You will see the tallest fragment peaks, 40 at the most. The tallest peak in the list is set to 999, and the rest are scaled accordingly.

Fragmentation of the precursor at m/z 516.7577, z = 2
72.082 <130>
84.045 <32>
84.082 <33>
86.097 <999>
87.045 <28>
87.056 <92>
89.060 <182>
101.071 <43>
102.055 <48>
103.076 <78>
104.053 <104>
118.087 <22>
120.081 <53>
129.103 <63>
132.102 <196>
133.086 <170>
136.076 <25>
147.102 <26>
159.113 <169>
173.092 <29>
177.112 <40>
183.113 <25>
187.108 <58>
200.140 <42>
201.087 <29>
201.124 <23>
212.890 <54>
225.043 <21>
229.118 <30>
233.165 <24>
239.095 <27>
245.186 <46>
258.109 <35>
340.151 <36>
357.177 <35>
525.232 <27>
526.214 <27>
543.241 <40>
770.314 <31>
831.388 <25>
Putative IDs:
#1 QEVEGMNIL, almost certain
Mods: none; Elemental formula: C43H73N11O16S; Theoretical neutral mass: 1031.4957 Da; Precursor error: +4.9 ppm; Matched intensity: 62%; Backbone bonds with an ion: 5 of 8; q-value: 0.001; Source protein: Neutral amino acid transporter B(0) (SLC1A5, Q15758); Position in protein: 224-232; Measured neutral mass: 1031.501 Da
Peak annotations: 132.102 (y1), 245.186 (y2), 258.109 (b2), 357.177 (b3), 543.241 (b5), 340.151 (b3-NH3), 525.232 (b5-H2O), 526.214 (b5-NH3), 770.314 (b7-H2O), 101.071 (a1), 201.124 (internal EV-CO), 229.118 (internal EV), 72.082 (imm. V), 84.045 (imm. E-H2O), 86.097 (imm. L/I), 87.056 (imm. N), 102.055 (imm. E), 104.053 (imm. M)

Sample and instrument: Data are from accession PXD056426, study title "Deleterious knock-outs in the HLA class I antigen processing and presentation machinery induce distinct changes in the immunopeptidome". The sample comes from Homo sapiens. Recorded for this sample: strain: HAP1; material: cultured cells; extract: HLA class I immunopeptides (W6/32 immunoprecipitation). Digestion enzyme: none used. Tandem mass spectra were obtained on Q Exactive HF by means of HCD fragmentation.